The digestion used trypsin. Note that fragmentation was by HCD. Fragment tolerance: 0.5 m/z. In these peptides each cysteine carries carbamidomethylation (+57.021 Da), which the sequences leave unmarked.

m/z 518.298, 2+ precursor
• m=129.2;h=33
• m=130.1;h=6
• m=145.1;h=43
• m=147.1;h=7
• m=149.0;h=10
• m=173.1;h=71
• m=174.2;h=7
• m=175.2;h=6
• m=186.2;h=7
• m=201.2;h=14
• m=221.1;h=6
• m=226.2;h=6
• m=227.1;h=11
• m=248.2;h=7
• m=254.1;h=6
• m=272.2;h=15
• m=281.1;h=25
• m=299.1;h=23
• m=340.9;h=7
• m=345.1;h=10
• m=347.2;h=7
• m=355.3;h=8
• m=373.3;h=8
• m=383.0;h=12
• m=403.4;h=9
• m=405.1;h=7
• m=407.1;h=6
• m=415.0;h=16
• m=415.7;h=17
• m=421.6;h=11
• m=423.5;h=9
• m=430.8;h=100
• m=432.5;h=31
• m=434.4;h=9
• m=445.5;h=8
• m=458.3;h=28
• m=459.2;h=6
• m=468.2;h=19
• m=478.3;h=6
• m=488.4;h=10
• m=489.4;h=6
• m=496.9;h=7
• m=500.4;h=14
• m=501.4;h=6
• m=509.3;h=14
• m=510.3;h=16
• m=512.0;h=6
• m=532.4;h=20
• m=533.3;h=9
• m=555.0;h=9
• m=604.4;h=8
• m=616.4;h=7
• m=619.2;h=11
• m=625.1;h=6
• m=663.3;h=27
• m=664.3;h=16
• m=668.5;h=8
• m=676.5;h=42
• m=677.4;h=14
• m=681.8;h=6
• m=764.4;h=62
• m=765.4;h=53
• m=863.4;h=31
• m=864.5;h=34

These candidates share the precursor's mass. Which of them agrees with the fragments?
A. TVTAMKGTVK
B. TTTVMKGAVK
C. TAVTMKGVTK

C; TAVTMKGVTK.

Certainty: 99%
Interpreted peaks: y1 +K 147.1; y2 +T 248.2; y3 +V 347.2; y5 +KG 532.4; y6 +M 663.3; y7 +T 764.4; y7^2 383.0; y8 +V 863.4; y8^2 432.5; b2 +TA 173.1; b3 +V 272.2; b4 +T 373.3; b9^2 445.5; y1-18 129.2; b3-18 254.1; b4-18 355.3; a2 145.1; a6 604.4; prec-18^2 509.3; y5 M+1 533.3